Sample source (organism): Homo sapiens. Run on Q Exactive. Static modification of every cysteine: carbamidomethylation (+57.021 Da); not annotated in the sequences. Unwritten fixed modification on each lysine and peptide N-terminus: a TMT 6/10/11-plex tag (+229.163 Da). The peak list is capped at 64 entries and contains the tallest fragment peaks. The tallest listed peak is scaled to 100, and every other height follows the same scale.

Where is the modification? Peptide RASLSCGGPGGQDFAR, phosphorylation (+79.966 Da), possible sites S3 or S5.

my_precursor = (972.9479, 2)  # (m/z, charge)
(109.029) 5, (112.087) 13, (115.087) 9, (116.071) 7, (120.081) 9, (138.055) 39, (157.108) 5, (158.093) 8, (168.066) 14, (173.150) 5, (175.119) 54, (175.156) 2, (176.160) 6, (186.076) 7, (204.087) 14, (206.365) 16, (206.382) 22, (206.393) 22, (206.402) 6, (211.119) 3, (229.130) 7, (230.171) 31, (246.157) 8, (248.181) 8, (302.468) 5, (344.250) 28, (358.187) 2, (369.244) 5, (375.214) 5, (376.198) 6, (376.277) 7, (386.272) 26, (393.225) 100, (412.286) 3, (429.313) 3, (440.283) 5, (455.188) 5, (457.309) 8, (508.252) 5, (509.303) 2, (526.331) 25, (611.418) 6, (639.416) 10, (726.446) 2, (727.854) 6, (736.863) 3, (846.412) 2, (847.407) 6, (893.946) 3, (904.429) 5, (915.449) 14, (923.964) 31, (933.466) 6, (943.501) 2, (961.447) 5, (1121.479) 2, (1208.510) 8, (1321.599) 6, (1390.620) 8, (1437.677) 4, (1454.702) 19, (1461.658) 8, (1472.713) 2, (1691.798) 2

The site is S3, and the peptide is written RAS[Phospho]LSCGGPGGQDFAR. S3 fits y12 at 1208.510 and y13 at 1321.599; the alternative, S5, fails to.

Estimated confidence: 0.99
Peak assignments: Imm-R-NH3 = 112.087, Imm-F = 120.081, y1-H2O = 157.108, y1-NH3 = 158.093, y1 = 175.119, y2-NH3 = 229.130, cleaved tag = 230.171, y2 = 246.157, y3-H2O = 375.214, y3-NH3 = 376.198, b1 = 386.272, y3 = 393.225, a2 = 429.313, b2-NH3 = 440.283, internal-PGGQD = 455.188, b2 = 457.309, y4 = 508.252, b3-H3PO4 = 526.331, b4-H3PO4 = 639.416, b5-H3PO4 = 726.446, b13-H3PO4^2+ = 727.854, y8 = 847.407, y9 = 904.429, parent-H3PO4^2+ = 923.964, b7-H3PO4 = 943.501, y10 = 961.447, y11 = 1121.479, y12 = 1208.510, y13 = 1321.599, y14-H3PO4 = 1390.620, b13-H3PO4 = 1454.702, y15-H3PO4 = 1461.658